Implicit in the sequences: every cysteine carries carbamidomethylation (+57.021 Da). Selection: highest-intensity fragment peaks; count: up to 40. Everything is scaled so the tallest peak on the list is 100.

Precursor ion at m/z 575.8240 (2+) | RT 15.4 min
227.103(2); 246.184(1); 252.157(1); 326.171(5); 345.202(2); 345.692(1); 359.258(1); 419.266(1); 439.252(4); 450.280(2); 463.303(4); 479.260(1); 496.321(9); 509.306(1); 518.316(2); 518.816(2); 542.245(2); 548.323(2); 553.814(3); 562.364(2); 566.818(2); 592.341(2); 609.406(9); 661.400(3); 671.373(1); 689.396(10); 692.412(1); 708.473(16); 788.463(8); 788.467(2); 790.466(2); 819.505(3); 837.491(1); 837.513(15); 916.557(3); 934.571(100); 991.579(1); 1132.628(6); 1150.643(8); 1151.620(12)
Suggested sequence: DTPEVIHLVK, 99%
Mods: none | Molecular formula: C52H87N13O16 | Calculated monoisotopic mass: 1149.6394 Da | Bonds covered: 7 of 9 | Source protein: DJ-1 family protein (Amuc_0946, B2UQP3) | Organism: Akkermansia muciniphila | Residues the ladder does not order: H7-L8, V9-K10
Matched peaks:
| m/z | ion |
|---|---|
| 227.103 | int PE |
| 246.184 | y2 |
| 326.171 | int PEV |
| 419.266 | y7++ |
| 439.252 | int PEVI |
| 463.303 | int VIHL |
| 479.260 | int EVIH |
| 496.321 | y4 |
| 509.306 | y9-H2O++ |
| 518.316 | y9++ |
| 518.816 | y9++ 13C |
| 542.245 | b5 |
| 566.818 | precursor-H2O++ |
| 609.406 | y5 |
| 689.396 | int PEVIHL |
| 708.473 | y6 |
| 819.505 | y7-H2O |
| 837.513 | y7 |
| 916.557 | y8-H2O |
| 934.571 | y8 |
| 1150.643 | precursor |

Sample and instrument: Sample organism: Akkermansia muciniphila ATCC BAA-835. Sample details: strain: ATCC BAA-835; treatment: monoculture; medium: BHI base medium; material: cell pellet; time: 24 h. Enzyme used for proteolysis: trypsin. MS/MS acquired on timsTOF Pro.